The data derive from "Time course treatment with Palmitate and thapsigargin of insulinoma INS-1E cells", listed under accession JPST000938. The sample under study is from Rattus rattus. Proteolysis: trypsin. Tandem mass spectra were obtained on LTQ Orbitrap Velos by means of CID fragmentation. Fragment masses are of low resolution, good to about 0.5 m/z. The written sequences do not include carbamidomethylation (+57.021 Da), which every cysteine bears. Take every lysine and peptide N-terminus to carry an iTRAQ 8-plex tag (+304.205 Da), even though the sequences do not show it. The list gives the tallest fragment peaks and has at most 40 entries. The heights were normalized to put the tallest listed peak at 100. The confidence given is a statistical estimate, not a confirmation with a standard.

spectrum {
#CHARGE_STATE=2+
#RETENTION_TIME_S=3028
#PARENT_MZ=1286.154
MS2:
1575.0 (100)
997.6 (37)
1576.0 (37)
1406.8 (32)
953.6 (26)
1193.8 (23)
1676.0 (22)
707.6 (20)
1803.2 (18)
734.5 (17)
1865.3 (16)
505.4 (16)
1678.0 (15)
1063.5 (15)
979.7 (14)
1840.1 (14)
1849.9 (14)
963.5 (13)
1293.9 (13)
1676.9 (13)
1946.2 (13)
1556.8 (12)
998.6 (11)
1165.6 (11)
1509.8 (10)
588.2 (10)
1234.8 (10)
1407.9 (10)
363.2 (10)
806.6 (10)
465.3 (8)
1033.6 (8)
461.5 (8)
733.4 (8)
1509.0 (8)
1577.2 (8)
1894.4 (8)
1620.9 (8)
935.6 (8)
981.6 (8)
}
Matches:
1) EAGGNYTPALTEQEVYAQVAR (confidence 99%)
Calculated mass: 2570.2919 Da
Cleavages seen: 10 of 20
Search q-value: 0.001
Assigned peaks: 505.4 [b2], 588.2 [y10-H2O^2], 707.6 [y6], 733.4 [b5], 806.6 [y7], 935.6 [y8], 979.7 [b7-H2O], 997.6 [b7], 998.6 [b7 13C], 1063.5 [y9], 1165.6 [b9], 1293.9 [y11], 1406.8 [y12], 1407.9 [y12 13C], 1509.0 [b12], 1556.8 [y14-H2O], 1575.0 [y14], 1576.0 [y14 13C], 1676.0 [y15], 1676.9 [y15 13C], 1865.3 [b15]